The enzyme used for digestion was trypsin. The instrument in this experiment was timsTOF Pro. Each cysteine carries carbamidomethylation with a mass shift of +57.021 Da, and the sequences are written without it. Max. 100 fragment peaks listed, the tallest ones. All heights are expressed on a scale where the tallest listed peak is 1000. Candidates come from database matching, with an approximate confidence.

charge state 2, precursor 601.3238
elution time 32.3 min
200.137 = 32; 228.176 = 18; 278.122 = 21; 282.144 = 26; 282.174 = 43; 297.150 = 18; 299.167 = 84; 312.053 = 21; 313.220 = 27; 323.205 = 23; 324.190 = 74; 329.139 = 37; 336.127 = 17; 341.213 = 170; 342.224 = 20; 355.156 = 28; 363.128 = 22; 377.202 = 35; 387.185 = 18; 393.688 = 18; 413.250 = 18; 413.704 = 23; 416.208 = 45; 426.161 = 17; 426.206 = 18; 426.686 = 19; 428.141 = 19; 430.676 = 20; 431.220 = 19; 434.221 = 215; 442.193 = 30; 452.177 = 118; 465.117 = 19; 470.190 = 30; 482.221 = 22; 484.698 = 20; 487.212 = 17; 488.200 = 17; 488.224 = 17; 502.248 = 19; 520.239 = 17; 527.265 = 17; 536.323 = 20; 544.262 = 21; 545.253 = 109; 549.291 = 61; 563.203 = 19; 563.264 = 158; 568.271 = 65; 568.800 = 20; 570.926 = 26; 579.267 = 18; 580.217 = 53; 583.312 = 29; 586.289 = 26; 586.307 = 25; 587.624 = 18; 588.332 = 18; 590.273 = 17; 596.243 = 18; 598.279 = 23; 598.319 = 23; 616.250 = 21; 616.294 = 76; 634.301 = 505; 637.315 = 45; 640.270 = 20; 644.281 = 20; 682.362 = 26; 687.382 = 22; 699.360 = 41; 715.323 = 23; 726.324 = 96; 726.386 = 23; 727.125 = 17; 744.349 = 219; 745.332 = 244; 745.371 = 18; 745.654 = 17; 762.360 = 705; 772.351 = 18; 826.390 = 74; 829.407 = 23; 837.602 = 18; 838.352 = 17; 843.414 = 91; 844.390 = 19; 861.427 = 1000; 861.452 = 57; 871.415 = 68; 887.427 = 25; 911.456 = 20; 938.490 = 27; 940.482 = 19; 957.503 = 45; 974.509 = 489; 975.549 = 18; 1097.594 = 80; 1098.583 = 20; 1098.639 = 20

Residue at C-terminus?
It is lysine (K).

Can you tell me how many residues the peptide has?
The peptide is 11 residues long.

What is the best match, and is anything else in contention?
NLLVQAEGTEK, 99%

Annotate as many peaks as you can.
861.427 (y8), 762.360 (y7), 634.301 (y6), 974.509 (y9), 745.332 (y7-NH3), 744.349 (y7-H2O), 434.221 (y4), 341.213 (b3), 563.264 (y5), 545.253 (y5-H2O), 843.414 (y8-H2O), 299.167 (internal VQA), 616.294 (y6-H2O), 324.190 (b3-NH3), 416.208 (y4-H2O), 377.202 (y3), 200.137 (a2), 313.220 (a3), 323.205 (b3-H2O), 431.220 (y8++)

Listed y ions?
y3, y4, y5, y6, y7, y8 and y9.

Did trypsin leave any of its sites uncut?
It has none.

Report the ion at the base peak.
The m/z 861.427 peak is y8, meaning the last 8 residues (VQAEGTEK), charge 1+.